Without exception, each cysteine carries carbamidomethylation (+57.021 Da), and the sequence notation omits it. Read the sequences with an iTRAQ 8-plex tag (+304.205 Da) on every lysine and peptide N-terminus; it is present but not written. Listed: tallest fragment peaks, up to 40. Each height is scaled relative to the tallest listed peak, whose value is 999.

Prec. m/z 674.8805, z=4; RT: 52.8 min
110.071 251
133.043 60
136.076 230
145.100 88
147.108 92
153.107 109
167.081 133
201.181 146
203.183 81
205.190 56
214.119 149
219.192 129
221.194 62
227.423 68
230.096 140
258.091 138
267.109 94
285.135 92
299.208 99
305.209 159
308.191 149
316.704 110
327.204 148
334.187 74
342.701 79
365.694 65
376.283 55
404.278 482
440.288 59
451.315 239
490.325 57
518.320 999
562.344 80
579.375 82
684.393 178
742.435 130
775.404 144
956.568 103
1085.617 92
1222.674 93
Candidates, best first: {"VNPCIGGVILFHETLYQK": "99%"}
Chemical formula: C110[13C]14H198N30[15N]2O32S; Theoretical neutral mass: 2695.4981 Da; Precursor mass error: -1.9 ppm; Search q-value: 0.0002; Source protein: Fructose-bisphosphate aldolase (ALDOA, A0A8C2S6R2); Location: 151-168; Species: Capra hircus; Observed mass: 2695.493 Da; Residues whose order the peaks leave open: P3-C4, I5-F11, T14-L15
Ions assigned: 451.32 (y1) | 579.38 (y2) | 742.44 (y3) | 956.57 (y5) | 1085.62 (y6) | 1222.67 (y7) | 404.28 (b1) | 518.32 (b2) | 775.40 (b4) | 562.34 (y2-NH3) | 376.28 (a1) | 490.33 (a2) | 214.12 (internal-GGV) | 230.10 (internal-PC-CO) | 258.09 (internal-PC) | 267.11 (internal-HE) | 285.14 (internal-FH) | 327.20 (internal-IGGV) | 110.07 (H immonium) | 133.04 (C(cam) immonium) | 136.08 (Y immonium) | 305.21 (tag ion)

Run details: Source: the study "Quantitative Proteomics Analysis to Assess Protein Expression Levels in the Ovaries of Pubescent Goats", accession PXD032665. The specimen is from Capra hircus. Conditions of this sample: strain: Anhui white goat; material: ovary; itraq mix: prepubertal and pubertal ovaries. The peptides come from proteins digested with trypsin. Instrument: Q Exactive HF.